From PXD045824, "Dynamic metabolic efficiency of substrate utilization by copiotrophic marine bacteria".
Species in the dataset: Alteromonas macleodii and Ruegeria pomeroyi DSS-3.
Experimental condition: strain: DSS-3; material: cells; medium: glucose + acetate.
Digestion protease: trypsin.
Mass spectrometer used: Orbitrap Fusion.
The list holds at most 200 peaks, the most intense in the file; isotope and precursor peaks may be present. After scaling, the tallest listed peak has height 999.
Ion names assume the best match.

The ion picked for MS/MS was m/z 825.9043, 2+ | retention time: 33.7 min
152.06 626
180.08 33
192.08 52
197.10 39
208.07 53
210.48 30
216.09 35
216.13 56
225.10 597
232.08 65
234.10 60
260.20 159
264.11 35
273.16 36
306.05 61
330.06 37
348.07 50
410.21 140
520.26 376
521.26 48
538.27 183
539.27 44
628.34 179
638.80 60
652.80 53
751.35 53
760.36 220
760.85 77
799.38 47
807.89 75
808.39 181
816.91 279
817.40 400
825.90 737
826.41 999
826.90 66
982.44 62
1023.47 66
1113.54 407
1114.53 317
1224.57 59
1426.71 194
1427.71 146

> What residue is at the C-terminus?
Leucine or isoleucine, L/I.

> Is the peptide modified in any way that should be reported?
Yes, carbamidomethylation on C8.

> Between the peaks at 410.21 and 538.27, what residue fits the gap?
Delta = 128.06; match: glutamine (Q) (residue mass 128.06).

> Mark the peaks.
{"260.20": "y2 +KL", "628.34": "y6", "1113.54": "y10", "1426.71": "y13 +GKQ", "225.10": "b2 +HS", "410.21": "b4 +GK", "538.27": "b5 +Q", "1023.47": "b9", "652.80": "b12^2 +GSH", "760.36": "b14^2 +SK", "1224.57": "y11-NH3", "264.11": "b3-H2O", "520.26": "b5-H2O", "751.35": "b14-H2O^2", "197.10": "a2", "816.91": "p-H2O^2", "817.40": "p-NH3^2", "825.90": "p^2", "216.13": "SK internal", "273.16": "SGK internal", "521.26": "b5-H2O isotope", "539.27": "b5 isotope", "760.85": "b14^2 isotope", "826.41": "p^2 isotope", "826.90": "p^2 2nd isotope", "1427.71": "y13 isotope"}

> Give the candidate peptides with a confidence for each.
HSGKQPLC[Carbamidomethyl]DGSHSKL
Certainty: 99%

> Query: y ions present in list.
y2, y6, y10 and y13.

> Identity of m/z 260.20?
What appears at m/z 260.20 is y2, namely the last 2 residues (KL), charge 1+.